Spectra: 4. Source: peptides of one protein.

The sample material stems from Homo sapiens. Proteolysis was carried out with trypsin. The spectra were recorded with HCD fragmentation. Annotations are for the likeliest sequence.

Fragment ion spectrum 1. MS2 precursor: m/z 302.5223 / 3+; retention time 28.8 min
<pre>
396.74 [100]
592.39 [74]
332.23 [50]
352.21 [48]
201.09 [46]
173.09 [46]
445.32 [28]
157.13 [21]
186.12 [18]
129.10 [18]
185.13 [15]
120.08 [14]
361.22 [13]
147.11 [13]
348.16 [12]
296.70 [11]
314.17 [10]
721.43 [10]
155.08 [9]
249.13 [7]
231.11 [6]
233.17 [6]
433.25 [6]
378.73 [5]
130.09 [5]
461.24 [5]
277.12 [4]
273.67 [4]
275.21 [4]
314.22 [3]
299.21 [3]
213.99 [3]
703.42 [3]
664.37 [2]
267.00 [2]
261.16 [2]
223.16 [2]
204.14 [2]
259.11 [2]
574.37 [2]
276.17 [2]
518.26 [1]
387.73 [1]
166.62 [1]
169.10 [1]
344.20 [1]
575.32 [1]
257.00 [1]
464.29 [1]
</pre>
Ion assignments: y1 +K 147.11, y2 +K 275.21, y3 +G 332.23, y3^2 166.62, y4 +I 445.32, y4^2 223.16, y5 +F 592.39, y5^2 296.70, y6 +E 721.43, y6^2 361.22, y7^2 +A 396.74, b2 +LA 185.13, b3 +E 314.17, b4 +F 461.24, y1-H2O 129.10, y1-NH3 130.09, y3-H2O 314.22, y6-H2O 703.42, y6-H2O^2 352.21, y7-H2O^2 387.73, a2 157.13, a4 433.25, internal-AE-CO 173.09, internal-GK 186.12, internal-AE 201.09, internal-FI-CO 233.17, internal-EF-CO 249.13, internal-EF-H2O 259.11, internal-FI 261.16, internal-EF 277.12, internal-IGK 299.21, internal-AEF 348.16, imm F 120.08
Top candidate: LAEFIGKK (very high, 99%)

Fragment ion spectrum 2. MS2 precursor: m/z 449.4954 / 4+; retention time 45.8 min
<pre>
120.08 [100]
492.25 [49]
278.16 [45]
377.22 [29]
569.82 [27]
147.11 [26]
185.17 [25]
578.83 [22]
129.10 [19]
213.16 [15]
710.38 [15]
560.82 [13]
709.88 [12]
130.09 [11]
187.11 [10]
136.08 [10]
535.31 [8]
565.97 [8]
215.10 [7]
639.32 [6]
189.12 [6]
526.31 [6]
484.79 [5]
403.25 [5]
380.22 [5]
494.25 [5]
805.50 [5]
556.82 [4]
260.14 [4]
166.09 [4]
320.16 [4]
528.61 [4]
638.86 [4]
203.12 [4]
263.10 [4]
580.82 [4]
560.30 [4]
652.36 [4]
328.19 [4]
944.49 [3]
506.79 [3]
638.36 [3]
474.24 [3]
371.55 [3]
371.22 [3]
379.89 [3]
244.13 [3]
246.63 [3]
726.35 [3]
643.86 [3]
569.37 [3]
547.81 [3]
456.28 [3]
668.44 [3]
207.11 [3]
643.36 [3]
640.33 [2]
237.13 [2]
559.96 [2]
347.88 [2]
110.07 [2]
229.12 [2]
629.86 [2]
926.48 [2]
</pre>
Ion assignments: y1 +K 147.11, y2 +M 278.16, y3 +V 377.22, y3^2 189.12, y4 +D 492.25, y4^2 246.63, y5 +F 639.32, y5^2 320.16, y6 +S 726.35, y14^3 565.97, b2 +VL 213.16, b3 +D 328.19, b4 +K 456.28, b5 +I 569.37, b6 +V 668.44, b7 +H 805.50, b7^2 403.25, b8^2 +Y 484.79, b9^2 +T 535.31, b10^2 +S 578.83, b11^2 +F 652.36, b12^2 +D 709.88, y1-H2O 129.10, y1-NH3 130.09, y2-H2O 260.14, y4-H2O 474.24, b9-H2O^2 526.31, b10-H2O^2 569.82, b11-H2O^2 643.36, a2 185.17, internal-DV-CO 187.11, internal-DV 215.10, internal-DK 244.13, internal-FD 263.10, imm H 110.07, imm F 120.08, imm Y 136.08, b11-H2O^2 isotope 643.86, b12^2 isotope 710.38
Top candidate: VLDKIVHYTSFDVMK (very high, 99%)

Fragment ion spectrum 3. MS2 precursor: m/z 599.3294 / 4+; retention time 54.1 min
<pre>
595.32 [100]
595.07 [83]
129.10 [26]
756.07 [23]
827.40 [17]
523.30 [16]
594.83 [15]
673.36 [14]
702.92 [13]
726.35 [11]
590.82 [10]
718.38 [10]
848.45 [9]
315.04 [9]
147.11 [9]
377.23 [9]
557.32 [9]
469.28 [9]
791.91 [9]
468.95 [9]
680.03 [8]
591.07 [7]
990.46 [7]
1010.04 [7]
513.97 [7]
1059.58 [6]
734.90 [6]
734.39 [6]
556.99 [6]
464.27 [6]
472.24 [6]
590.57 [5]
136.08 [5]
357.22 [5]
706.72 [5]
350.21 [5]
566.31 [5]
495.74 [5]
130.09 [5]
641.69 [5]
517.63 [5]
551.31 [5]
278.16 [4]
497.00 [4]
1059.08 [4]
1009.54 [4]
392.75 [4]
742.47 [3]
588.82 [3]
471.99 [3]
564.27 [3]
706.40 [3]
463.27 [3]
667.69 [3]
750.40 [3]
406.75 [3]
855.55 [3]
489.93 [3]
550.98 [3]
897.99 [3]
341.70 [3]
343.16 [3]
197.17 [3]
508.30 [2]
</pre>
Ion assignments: y1 +K 147.11, y2 +M 278.16, y3 +V 377.23, y6 +SFD 726.35, y7 +T 827.40, y8 +Y 990.46, y8^2 495.74, y9^2 +H 564.27, y12^2 +KIV 734.39, y12^3 489.93, y13^2 +D 791.91, y14^2 +L 848.45, y15^2 +V 897.99, y16^3 +K 641.69, y17^3 +D 680.03, y18^3 +D 718.38, y19^3 +L 756.07, b3 +KLD 357.22, b4 +D 472.24, b6^2 +KV 350.21, b7^2 +L 406.75, b8^2 +D 464.27, b12^2 702.92, b12^3 468.95, b13^3 +Y 523.30, b14^3 +T 556.99, b17^2 +SFD 1009.54, b17^3 673.36, b18^2 +V 1059.08, y1-H2O 129.10, y1-NH3 130.09, b6-NH3^2 341.70, parent-H2O^4 594.83, parent-NH3^4 595.07, imm Y 136.08, b12^3 isotope 469.28, b14^3 isotope 557.32, parent-NH3^4 isotope 595.32, y12^2 isotope 734.90, b17^2 isotope 1010.04, b18^2 isotope 1059.58
Top candidate: KLDDKVLDKIVHYTSFDVMK (very high, 99%)

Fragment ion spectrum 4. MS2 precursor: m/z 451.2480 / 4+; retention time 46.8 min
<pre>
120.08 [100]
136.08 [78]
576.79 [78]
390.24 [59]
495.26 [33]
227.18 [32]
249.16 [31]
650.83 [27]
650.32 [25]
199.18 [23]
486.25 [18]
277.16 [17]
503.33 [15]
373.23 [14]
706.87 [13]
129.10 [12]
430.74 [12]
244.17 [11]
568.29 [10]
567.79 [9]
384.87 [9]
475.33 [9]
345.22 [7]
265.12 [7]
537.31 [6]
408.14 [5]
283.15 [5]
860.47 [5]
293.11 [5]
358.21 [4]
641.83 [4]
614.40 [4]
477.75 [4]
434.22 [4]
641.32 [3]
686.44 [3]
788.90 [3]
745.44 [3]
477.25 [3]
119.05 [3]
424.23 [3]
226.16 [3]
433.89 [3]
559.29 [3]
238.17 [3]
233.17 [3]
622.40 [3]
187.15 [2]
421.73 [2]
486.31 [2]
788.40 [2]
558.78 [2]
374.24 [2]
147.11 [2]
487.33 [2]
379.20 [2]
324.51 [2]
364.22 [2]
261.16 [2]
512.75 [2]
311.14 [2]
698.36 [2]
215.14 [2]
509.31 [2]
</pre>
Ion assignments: y1 +K 147.11, y2 +P 244.17, y3 +N 358.21, y4 +K 486.31, y5 +K 614.40, y6 +M 745.44, y6^2 373.23, y7 +D 860.47, y7^2 430.74, y8^2 +E 495.26, y9^2 +Y 576.79, y9^3 384.87, y10^2 +F 650.32, y10^3 433.89, y11^2 +L 706.87, y12^2 +Y 788.40, b2 +IL 227.18, b3 +Y 390.24, b4 +L 503.33, y1-H2O 129.10, y2-H2O 226.16, y7-H2O^2 421.73, y8-H2O^2 486.25, y9-H2O^2 567.79, y10-H2O^2 641.32, y11-NH3^2 698.36, a2 199.18, a4 475.33, internal-LF-CO 233.17, internal-LY-CO 249.16, internal-LF 261.16, internal-YE-CO 265.12, internal-LY 277.16, internal-FY-CO 283.15, internal-YE 293.11, internal-FY 311.14, internal-YED 408.14, internal-YLF 424.23, internal-LYLF 537.31, imm F 120.08, imm Y 136.08, y10^3 isotope 434.22, y9-H2O^2 isotope 568.29, y10-H2O^2 isotope 641.83, y10^2 isotope 650.83, y12^2 isotope 788.90
Top candidate: ILYLFYEDMKKNPK (very high, 99%)

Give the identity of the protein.
Sulfotransferase 1C4 (SULT1C4, O75897).

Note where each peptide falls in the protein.
ILYLFYEDMKKNPK (195-208), LAEFIGKK (214-221), KLDDKVLDKIVHYTSFDVMK (221-240), VLDKIVHYTSFDVMK (226-240).

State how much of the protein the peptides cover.
41 of the 302 residues, or 14%.